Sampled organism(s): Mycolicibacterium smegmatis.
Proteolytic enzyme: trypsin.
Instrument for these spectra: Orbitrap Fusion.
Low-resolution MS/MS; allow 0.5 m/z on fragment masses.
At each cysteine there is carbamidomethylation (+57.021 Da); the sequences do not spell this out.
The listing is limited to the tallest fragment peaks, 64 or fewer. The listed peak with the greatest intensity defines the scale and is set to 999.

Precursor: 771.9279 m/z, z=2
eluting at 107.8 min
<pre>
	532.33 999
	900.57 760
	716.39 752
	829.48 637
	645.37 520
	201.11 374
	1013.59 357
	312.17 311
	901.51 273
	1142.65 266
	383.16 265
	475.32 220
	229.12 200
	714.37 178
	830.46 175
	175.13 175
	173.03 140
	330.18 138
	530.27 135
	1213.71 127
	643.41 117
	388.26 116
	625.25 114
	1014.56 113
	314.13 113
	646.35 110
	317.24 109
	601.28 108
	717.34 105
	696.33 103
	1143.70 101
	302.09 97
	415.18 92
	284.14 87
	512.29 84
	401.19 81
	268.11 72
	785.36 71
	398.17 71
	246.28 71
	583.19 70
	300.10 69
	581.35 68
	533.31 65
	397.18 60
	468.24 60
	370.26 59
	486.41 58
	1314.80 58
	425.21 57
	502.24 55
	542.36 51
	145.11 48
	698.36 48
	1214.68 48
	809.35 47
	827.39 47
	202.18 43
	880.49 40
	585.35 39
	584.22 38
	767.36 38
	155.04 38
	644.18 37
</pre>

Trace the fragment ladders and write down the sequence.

Precursor m/z = 771.9279, charge = 2+, neutral mass = 1541.841 Da.

y ions, from the C-terminus, starting at water plus a proton (19.018):
y1 175.13: +156.11 = R
y2 246.28: +71.15 = A
y3 317.24: +70.96 = A
y4 388.26: +71.02 = A
y5 475.32: +87.06 = S
y6 532.33: +57.01 = G
y7 645.37: +113.04 = L/I
y8 716.39: +71.02 = A
y9 829.48: +113.09 = L/I
y10 900.57: +71.09 = A
y11 1013.59: +113.02 = L/I
y12 1142.65: +129.06 = E
y13 1213.71: +71.06 = A
y14 1314.80: +101.09 = T
MH+ exceeds the last y ion by 228.05, corresponding to tentatively D + L/I, or E + V, or M + P, or N + N, order unknown

For the b series, read from the N-terminus and start from a proton (1.007):
b2 229.12: +228.11 = tentatively D + L/I, or E + V, or M + P, or N + N, order unknown
b3 330.18: +101.06 = T
b4 401.19: +71.01 = A
b5 530.27: +129.08 = E
b6 643.41: +113.14 = L/I
b7 714.37: +70.96 = A
b8 827.39: +113.02 = L/I

From these steps alone: <gap 228.11>TAELALALGSAAAR. I and L are not distinguished.

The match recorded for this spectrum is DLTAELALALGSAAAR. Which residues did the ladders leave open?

228.11 = DL (calculated 228.111)
The whole peptide comes to 1541.841 Da, against 1541.841 measured.

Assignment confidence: confident
Fragment assignments: {"175.13": "y1", "246.28": "y2", "317.24": "y3", "388.26": "y4", "475.32": "y5", "532.33": "y6", "645.37": "y7", "716.39": "y8", "829.48": "y9", "415.18": "y9++", "900.57": "y10", "1013.59": "y11", "1142.65": "y12", "1213.71": "y13", "1314.80": "y14", "229.12": "b2", "330.18": "b3", "401.19": "b4", "530.27": "b5", "643.41": "b6", "714.37": "b7", "827.39": "b8", "300.10": "y3-NH3", "370.26": "y4-H2O", "698.36": "y8-H2O", "312.17": "b3-H2O", "383.16": "b4-H2O", "512.29": "b5-H2O", "625.25": "b6-H2O", "696.33": "b7-H2O", "809.35": "b8-H2O", "880.49": "b9-H2O", "201.11": "a2", "302.09": "a3", "502.24": "a5", "533.31": "y6 M+1", "646.35": "y7 M+1", "717.34": "y8 M+1", "830.46": "y9 M+1", "901.51": "y10 M+1", "1014.56": "y11 M+1", "1143.70": "y12 M+1", "1214.68": "y13 M+1"}